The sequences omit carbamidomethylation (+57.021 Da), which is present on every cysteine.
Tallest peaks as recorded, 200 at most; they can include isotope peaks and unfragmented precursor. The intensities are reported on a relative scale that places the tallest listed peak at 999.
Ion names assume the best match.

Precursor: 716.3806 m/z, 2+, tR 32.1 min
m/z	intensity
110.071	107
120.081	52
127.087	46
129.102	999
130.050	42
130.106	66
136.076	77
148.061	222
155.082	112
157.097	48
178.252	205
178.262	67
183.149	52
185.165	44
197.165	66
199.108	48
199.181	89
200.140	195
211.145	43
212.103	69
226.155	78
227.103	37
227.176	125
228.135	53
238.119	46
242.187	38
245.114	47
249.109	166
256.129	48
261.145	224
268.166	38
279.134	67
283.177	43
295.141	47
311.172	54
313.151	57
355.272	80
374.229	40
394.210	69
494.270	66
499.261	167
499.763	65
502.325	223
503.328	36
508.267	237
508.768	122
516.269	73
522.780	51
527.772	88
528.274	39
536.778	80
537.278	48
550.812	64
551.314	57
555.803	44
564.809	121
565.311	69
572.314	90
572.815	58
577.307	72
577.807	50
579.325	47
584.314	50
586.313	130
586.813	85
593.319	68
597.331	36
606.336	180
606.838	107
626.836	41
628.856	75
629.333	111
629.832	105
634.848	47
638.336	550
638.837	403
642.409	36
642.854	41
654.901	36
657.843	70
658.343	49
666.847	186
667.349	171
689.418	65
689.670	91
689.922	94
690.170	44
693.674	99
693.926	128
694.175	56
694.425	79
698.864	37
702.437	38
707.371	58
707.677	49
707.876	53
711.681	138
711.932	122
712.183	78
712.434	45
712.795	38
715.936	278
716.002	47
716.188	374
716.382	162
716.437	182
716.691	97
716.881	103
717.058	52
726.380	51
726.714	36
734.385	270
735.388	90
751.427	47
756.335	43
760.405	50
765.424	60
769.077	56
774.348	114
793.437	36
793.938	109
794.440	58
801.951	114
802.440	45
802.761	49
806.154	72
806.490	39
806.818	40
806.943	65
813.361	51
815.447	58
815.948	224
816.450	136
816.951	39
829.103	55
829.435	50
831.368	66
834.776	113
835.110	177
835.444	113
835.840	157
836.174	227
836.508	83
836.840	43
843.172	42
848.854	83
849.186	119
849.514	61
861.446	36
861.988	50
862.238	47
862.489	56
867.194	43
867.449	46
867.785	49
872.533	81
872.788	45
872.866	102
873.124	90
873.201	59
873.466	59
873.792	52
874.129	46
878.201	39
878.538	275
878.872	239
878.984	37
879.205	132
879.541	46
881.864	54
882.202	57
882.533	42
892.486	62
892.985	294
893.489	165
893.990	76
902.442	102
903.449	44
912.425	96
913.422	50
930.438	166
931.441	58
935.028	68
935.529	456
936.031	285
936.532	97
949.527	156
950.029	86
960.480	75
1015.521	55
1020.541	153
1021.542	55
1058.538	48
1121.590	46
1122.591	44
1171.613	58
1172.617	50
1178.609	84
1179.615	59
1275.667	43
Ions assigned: 148.061 y1, 261.145 y2, 374.229 y3, 502.325 y4, 702.437 y6, 1020.541 y9, 1121.590 y10, 1178.609 y11, 1275.667 y12, 638.336 y12++, 666.847 y13++, 157.097 b2, 311.172 b4, 831.368 b9, 930.438 b10, 1058.538 b11, 1171.613 b12, 586.313 b12++, 642.854 b13++, 130.050 y1-H2O, 606.336 y12-CH4SO++, 629.333 y12-H2O++, 634.848 y13-CH4SO++, 657.843 y13-H2O++, 394.210 b5-H2O, 813.361 b9-H2O, 912.425 b10-H2O, 577.307 b12-H2O++, 129.102 a2, 226.155 a3, 283.177 a4, 902.442 a10, 707.371 precursor-H2O++, 716.382 precursor++, 212.103 internal-GPG, 238.119 internal-PGT-H2O, 256.129 internal-PGT, 313.151 internal-GPGT, 355.272 internal-KLL, 130.106 a2 iso1, 503.328 y4 iso1, 577.807 b12-H2O++ iso1, 586.813 b12++ iso1, 606.838 y12-CH4SO++ iso1, 629.832 y12-H2O++ iso1, 638.837 y12++ iso1, 658.343 y13-H2O++ iso1, 667.349 y13++ iso1, 707.876 precursor-H2O++ iso1, 716.881 precursor++ iso1, 903.449 a10 iso1, 913.422 b10-H2O iso1, 931.441 b10 iso1, 1021.542 y9 iso1, 1122.591 y10 iso1, 1172.617 b12 iso1, 1179.615 y11 iso1
Ranking:
1. VGPGTGNM[+15.9949]TVKLLE (secure, 99%)
Calculated monoisotopic mass: 1430.7439 Da | Error: +1.9 ppm

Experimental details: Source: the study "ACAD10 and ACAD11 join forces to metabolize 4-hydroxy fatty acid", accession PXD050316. The sample is from Homo sapiens. Sample details: material: cell lysate affinity pull-down; extract: anti-HA pull-down. Peptides were generated by digestion with Glu-C. Acquisition: HCD on Orbitrap Fusion Lumos.